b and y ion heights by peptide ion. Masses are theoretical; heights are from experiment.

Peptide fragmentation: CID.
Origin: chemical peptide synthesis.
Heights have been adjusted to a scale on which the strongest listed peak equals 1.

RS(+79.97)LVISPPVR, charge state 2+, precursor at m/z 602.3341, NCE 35
    175.119; 0.04 y1
    324.107; 0.18 b2
    325.175; 0.03 b5^2
    368.691; 0.02 b6^2
    371.240; 0.04 y3
    384.242; 0.02 y7^2
    417.218; 0.03 b7^2
    437.191; 0.03 b3
    440.784; 0.01 y8^2
    465.744; 0.01 b8^2
    468.293; 1.00 y4
    515.278; 0.04 b9^2
    524.284; 0.12 y9^2
    536.259; 0.37 b4
    555.325; 0.81 y5
    649.343; 0.44 b5
    668.409; 0.48 y6
    736.375; 0.18 b6
    767.477; 0.22 y7
    833.428; 0.01 b7
    880.561; 0.31 y8
    930.481; 0.02 b8
    1029.549; 0.14 b9
    1047.560; 0.03 y9

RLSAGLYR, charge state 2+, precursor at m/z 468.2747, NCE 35
    175.119; 0.51 y1
    254.648; 0.01 y4^2
    270.192; 0.04 b2
    338.182; 0.06 y2
    357.224; 0.04 b3
    428.262; 0.07 b4
    451.266; 0.23 y3
    485.283; 0.19 b5
    508.288; 0.10 y4
    579.325; 0.12 y5
    598.367; 1.00 b6
    666.357; 0.63 y6
    761.430; 0.84 b7
    779.441; 0.66 y7

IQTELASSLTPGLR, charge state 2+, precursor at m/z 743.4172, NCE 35
    242.150; 0.03 b2
    343.198; 0.02 b3
    345.224; 0.02 y3
    442.277; 1.00 y4
    472.240; 0.03 b4
    543.325; 0.60 y5
    585.324; 0.05 b5
    622.846; 0.01 y12^2
    656.361; 0.26 b6
    686.875; 0.02 y13^2
    830.425; 0.37 b8
    901.510; 0.23 y9
    943.509; 0.19 b9
    1014.594; 0.09 y10
    1044.557; 0.34 b10
    1143.637; 0.04 y11
    1244.684; 0.20 y12
    1311.715; 0.03 b13

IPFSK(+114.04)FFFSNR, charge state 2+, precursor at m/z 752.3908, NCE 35
    289.162; 0.02 y2
    358.213; 0.06 b3
    376.194; 0.09 y3
    417.729; 0.01 b6^2
    523.262; 0.15 y4
    530.272; 0.03 y7^2
    564.797; 0.03 b8^2
    573.788; 0.03 y8^2
    647.322; 0.11 y9^2
    670.331; 0.16 y5
    687.382; 0.14 b5
    695.849; 1.00 y10^2
    817.399; 0.21 y6
    834.451; 0.06 b6
    981.519; 0.07 b7
    1059.537; 0.05 y7
    1128.588; 0.08 b8
    1146.569; 0.14 y8
    1215.620; 0.02 b9
    1293.637; 0.09 y9
    1329.663; 0.03 b10

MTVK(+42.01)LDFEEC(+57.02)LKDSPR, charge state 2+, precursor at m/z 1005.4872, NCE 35
    359.204; 0.36 y3
    474.231; 0.23 y4
    502.269; 0.09 b4
    503.749; 0.01 b8^2
    602.326; 0.19 y5
    615.353; 0.06 b5
    640.801; 0.03 y10^2
    698.314; 0.04 y11^2
    715.410; 0.12 y6
    730.380; 0.12 b6
    754.856; 0.07 y12^2
    839.909; 0.53 y13^2
    869.905; 0.01 b14^2
    875.440; 0.36 y7
    877.449; 0.05 b7
    889.443; 0.48 y14^2
    939.967; 0.13 y15^2
    1133.526; 0.40 y9
    1135.534; 0.06 b9
    1280.594; 0.83 y10
    1295.565; 0.04 b10
    1395.621; 1.00 y11
    1408.649; 0.05 b11
    1508.705; 0.60 y12
    1536.744; 0.05 b12
    1651.771; 0.49 b13
    1678.811; 0.09 y13
    1738.803; 0.08 b14
    1777.879; 0.02 y14
    1835.855; 0.01 b15

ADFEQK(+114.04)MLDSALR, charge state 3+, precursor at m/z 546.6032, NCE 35
    175.119; 0.03 y1
    187.071; 0.05 b2
    281.153; 0.02 y5^2
    288.203; 0.09 y2
    334.140; 0.04 b3
    337.695; 0.11 y6^2
    359.240; 0.10 y3
    403.215; 0.09 y7^2
    417.193; 0.09 b6^2
    446.272; 0.37 y4
    463.182; 0.10 b4
    482.713; 0.26 b7^2
    524.284; 0.15 y8^2
    539.255; 0.04 b8^2
    561.299; 1.00 y5
    588.314; 0.14 y9^2
    591.241; 0.18 b5
    596.769; 0.17 b9^2
    640.285; 0.07 b10^2
    652.835; 0.10 y10^2
    674.383; 0.43 y6
    675.803; 0.17 b11^2
    726.369; 0.46 y11^2
    732.345; 0.03 b12^2
    783.883; 0.08 y12^2
    805.424; 0.08 y7
    833.379; 0.10 b6
    964.419; 0.11 b7
    1077.503; 0.01 b8

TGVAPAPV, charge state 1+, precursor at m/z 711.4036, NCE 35
    215.139; 0.32 y2
    258.145; 0.02 b3
    286.176; 0.03 y3
    329.182; 0.06 b4
    383.229; 1.00 y4
    426.235; 0.08 b5
    454.266; 0.28 y5
    497.272; 0.96 b6
    553.334; 0.04 y6
    594.325; 0.17 b7

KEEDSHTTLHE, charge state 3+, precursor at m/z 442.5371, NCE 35
    129.576; 0.03 b2^2
    143.063; 0.02 y2^2
    148.060; 0.05 y1
    199.605; 0.02 y3^2
    250.129; 0.02 y4^2
    251.611; 0.03 b4^2
    285.119; 0.04 y2
    295.127; 0.03 b5^2
    363.656; 0.15 b6^2
    369.182; 0.06 y6^2
    387.187; 0.03 b3
    398.203; 0.07 y3
    412.698; 1.00 y7^2
    414.180; 0.11 b7^2
    464.704; 0.03 b8^2
    470.212; 0.03 y8^2
    499.251; 0.06 y4
    502.214; 0.40 b4
    521.246; 0.04 b9^2
    534.733; 0.08 y9^2
    589.246; 0.03 b5
    589.775; 0.31 b10^2
    599.255; 0.30 y10^2
    600.299; 0.23 y5
    726.305; 0.02 b6
    737.358; 0.01 y6

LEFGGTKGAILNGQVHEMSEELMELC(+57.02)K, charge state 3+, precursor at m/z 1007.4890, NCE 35
    307.143; 0.10 y2
    367.198; 0.02 b7^2
    390.202; 0.02 b3
    395.708; 0.06 b8^2
    397.201; 0.04 y6^2
    420.228; 0.17 y3
    431.227; 0.04 b9^2
    447.224; 0.04 b4
    487.769; 0.04 b10^2
    504.245; 0.04 b5
    526.244; 0.12 y8^2
    544.311; 0.08 b11^2
    549.270; 0.21 y4
    569.760; 0.06 y9^2
    601.332; 0.06 b12^2
    605.293; 0.08 b6
    629.843; 0.10 b13^2
    635.280; 0.02 y10^2
    680.311; 0.27 y5
    693.872; 0.06 b14^2
    699.801; 0.50 y11^2
    733.388; 0.27 b7
    743.407; 0.17 b15^2
    768.331; 1.00 y12^2
    790.409; 0.19 b8
    793.395; 0.35 y6
    811.936; 0.27 b16^2
    817.865; 0.21 y13^2
    861.446; 0.21 b9
    876.457; 0.63 b17^2
    881.894; 0.12 y14^2
    910.405; 0.27 y15^2
    922.437; 0.40 y7
    941.978; 0.21 b18^2
    967.426; 0.50 y16^2
    974.531; 0.58 b10
    985.494; 0.71 b19^2
    1023.968; 0.19 y17^2
    1050.015; 0.21 b20^2
    1051.480; 0.29 y8
    1080.510; 0.17 y18^2
    1087.615; 0.17 b11
    1114.536; 0.60 b21^2
    1116.029; 0.29 y19^2
    1138.512; 0.58 y9
    1144.540; 1.00 y20^2
    1171.078; 0.67 b22^2
    1201.658; 0.17 b12
    1208.587; 0.42 y21^2
    1236.599; 0.50 b23^2
    1258.679; 0.17 b13
    1269.552; 0.77 y10
    1287.622; 0.21 y23^2
    1301.120; 0.73 b24^2
    1316.132; 0.48 y24^2
    1357.662; 0.40 b25^2
    1386.738; 0.21 b14
    1389.667; 0.42 y25^2
    1398.595; 0.63 y11
    1437.677; 0.27 b26^2
    1454.188; 0.17 y26^2
    1485.806; 0.35 b15
    1535.654; 0.42 y12
    1622.865; 0.04 b16
    1634.722; 0.08 y13
    1751.907; 0.04 b17
    1762.781; 0.02 y14
    1819.802; 0.02 y15